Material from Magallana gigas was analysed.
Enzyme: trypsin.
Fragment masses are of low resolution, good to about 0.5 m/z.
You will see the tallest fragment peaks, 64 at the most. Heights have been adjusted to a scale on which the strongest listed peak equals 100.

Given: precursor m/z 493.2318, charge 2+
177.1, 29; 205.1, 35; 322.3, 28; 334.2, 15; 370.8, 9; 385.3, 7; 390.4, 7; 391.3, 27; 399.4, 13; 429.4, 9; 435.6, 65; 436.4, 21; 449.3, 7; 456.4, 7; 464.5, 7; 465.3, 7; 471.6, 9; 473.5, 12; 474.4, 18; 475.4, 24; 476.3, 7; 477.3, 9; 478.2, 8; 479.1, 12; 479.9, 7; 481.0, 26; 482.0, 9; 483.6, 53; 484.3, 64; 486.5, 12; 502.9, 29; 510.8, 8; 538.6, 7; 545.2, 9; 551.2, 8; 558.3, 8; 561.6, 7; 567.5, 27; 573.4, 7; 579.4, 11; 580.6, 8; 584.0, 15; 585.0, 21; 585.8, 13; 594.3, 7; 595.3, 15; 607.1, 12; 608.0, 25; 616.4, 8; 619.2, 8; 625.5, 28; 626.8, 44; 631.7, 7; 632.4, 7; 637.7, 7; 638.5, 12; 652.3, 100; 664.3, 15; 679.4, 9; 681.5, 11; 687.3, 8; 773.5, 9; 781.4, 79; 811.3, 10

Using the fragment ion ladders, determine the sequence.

At charge 2+, a precursor m/z of 493.2318 gives a neutral mass of 984.449 Da.

y series, read from the C-terminus, starting from water plus a proton (19.018):
y2 322.3: +303.3 = a gap that may be F + R, or M(+15.99) + R (this step gives no order)
y3 435.6: +113.3 = L/I
y4 595.3: +159.7 = C(+57.02)
y5 652.3: +57.0 = G
y6 781.4: +129.1 = E
What remains between the final y ion and the whole peptide (MH+)? 204.1 = a gap that may be F + G, or G + M(+15.99) (this step gives no order)

The b series is read from the N-terminus and starts from a proton (1.007):
b2 205.1: +204.1 = a gap that may be F + G, or G + M(+15.99) (this step gives no order)
b3 334.2: +129.1 = E
b5 551.2: +217.0 = a gap that may be C(+57.02) + G (this step gives no order)
b6 664.3: +113.1 = L/I
b7 811.3: +147.0 = F
From the end of the b ladder to the whole peptide (MH+, less water): 156.1 = R

Sequence with mass gaps: {204.1}EGC[+57.0215]LFR. Any L could be I.

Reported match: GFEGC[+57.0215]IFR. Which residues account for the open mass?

The gap of 204.1 is GF, calculated 204.090.
Whole peptide: calculated 984.449 Da, measured 984.449.

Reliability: 0.99
Assigned peaks:
- y2, 322.3
- y3, 435.6
- y4, 595.3
- y5, 652.3
- y6, 781.4
- b2, 205.1
- b3, 334.2
- b5, 551.2
- b6, 664.3
- b7, 811.3
- a2, 177.1
- b4 or y6(2+), 391.3
- prec-H2O(2+), 484.3